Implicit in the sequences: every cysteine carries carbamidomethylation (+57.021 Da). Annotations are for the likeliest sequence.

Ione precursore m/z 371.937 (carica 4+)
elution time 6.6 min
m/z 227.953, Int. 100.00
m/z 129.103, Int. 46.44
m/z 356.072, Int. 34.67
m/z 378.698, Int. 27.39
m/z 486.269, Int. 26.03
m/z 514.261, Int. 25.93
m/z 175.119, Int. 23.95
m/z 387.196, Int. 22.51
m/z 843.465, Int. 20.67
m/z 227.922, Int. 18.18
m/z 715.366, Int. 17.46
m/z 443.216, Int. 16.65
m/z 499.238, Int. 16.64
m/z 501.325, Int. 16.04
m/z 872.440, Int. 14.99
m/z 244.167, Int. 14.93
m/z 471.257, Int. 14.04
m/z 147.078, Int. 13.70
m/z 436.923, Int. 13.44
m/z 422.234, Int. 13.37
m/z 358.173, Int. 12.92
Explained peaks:
175.119 → y1+
378.698 → y6++
443.216 → y7++
358.173 → b3+
471.257 → b4+
Match: KNDLEENSSHRR [probable, 90%]
PTMs: none | Chemical formula: C58H97N23O23 | Explained intensity: 19% | Cleavages seen: 5 of 11 | Species: Heterocephalus glaber

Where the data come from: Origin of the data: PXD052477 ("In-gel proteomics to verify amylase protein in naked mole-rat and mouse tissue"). The study's record names Mus musculus and Heterocephalus glaber. Recorded for this sample: extract: in-gel tryptic digest. Protease: trypsin. Instrument: Orbitrap Exploris 480; fragmentation: HCD.